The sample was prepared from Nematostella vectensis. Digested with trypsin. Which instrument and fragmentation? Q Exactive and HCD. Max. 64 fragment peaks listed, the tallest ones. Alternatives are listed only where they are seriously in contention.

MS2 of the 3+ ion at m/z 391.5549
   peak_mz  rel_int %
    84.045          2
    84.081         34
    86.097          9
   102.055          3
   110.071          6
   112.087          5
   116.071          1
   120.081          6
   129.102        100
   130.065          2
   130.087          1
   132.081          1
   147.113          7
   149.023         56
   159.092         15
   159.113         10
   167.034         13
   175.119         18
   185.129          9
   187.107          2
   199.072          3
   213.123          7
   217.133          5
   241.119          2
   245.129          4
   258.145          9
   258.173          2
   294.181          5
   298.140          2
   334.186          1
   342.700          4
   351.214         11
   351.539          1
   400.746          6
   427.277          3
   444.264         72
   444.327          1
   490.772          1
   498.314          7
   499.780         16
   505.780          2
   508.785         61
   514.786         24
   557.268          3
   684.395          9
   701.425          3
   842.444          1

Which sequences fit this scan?
(+57.02)-VESVWALRR (0.90)

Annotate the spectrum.
175.12 y1 +R; 258.17 y4^2+ +ALR; 701.43 y5 +W; 351.21 y5^2+; 400.75 y6^2+ +V; 444.26 y7^2+ +S; 508.79 y8^2+ +E; 842.44 b7; 499.78 b8^2+ +R; 427.28 y3-NH3; 498.31 y4-NH3; 684.40 y5-NH3; 342.70 y5-NH3^2+; 490.77 b8-H2O^2+; 129.10 a1; 258.15 a2; 159.11 internal SV-CO; 185.13 internal AL; 187.11 internal SV; 84.05 imm E-H2O; 86.10 imm L/I; 102.06 imm E; 112.09 imm R-NH3; 159.09 imm W

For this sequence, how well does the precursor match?
-2.8 ppm, based on a calculated m/z of 391.5560.

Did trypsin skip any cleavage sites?
1 (after R8).